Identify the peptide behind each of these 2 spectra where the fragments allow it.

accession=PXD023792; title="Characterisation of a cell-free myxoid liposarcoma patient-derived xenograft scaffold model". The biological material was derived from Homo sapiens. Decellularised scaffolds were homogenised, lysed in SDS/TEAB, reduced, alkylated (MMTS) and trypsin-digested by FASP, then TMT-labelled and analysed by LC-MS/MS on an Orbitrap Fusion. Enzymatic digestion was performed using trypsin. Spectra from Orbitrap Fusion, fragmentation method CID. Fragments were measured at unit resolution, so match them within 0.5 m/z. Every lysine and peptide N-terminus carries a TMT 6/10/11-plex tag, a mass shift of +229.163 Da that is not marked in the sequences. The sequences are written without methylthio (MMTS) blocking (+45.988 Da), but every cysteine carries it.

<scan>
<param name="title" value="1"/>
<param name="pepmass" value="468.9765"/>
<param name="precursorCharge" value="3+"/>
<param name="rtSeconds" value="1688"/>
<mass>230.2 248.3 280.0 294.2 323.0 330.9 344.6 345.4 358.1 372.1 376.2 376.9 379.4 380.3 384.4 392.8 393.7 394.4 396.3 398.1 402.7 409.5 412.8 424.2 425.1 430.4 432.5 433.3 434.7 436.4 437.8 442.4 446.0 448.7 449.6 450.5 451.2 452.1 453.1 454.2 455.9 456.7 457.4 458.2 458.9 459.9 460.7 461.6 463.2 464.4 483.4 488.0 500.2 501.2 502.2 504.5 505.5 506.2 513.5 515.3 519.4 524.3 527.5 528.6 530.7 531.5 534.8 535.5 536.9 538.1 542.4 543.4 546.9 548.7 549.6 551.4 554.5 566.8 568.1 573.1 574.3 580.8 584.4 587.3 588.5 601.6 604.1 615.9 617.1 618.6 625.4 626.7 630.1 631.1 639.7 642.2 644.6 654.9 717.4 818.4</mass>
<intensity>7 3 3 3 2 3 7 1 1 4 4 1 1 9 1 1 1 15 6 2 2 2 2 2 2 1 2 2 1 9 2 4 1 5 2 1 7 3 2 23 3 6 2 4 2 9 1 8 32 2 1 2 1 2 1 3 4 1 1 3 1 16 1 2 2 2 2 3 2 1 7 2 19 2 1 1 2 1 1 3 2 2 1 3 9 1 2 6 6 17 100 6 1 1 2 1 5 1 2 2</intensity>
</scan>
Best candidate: KLSGGQK (moderate)
Observed mass: 1403.908 Da
Fragment matches: 376.2 -> y1+; 394.4 -> b3++; 463.2 -> parent-H2O+++; 504.5 -> y2+; 587.3 -> b1+; 618.6 -> y4+

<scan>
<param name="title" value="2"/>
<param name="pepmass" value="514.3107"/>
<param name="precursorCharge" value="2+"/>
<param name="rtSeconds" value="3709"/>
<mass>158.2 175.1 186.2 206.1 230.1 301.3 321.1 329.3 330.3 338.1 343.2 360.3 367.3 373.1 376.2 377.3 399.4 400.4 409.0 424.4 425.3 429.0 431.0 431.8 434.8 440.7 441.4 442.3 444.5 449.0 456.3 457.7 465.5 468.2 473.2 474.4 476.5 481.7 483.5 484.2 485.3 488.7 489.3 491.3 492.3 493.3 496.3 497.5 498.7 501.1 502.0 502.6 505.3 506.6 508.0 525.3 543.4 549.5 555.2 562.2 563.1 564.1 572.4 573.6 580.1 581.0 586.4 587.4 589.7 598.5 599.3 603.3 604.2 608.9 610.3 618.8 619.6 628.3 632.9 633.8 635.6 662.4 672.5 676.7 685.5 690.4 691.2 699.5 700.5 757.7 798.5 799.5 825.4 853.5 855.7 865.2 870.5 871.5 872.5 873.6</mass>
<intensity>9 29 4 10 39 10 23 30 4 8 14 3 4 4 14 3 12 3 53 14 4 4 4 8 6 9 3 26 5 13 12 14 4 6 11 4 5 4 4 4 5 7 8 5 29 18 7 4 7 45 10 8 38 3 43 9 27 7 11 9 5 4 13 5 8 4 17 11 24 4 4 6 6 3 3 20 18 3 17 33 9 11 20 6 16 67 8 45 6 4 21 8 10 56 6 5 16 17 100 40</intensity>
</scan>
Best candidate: LLDPANR (very low); LVEQGPR (very low)
More than one peptide fits the precursor and some of the fragments.
Observed mass: 1026.607 Da
Fragment matches (top candidate): 175.1 -> y1+; 360.3 -> y3+; 456.3 -> b2+; 505.3 -> parent-H2O++; 543.4 -> a3+; 572.4 -> y5+; 685.5 -> y6+; 853.5 -> b6+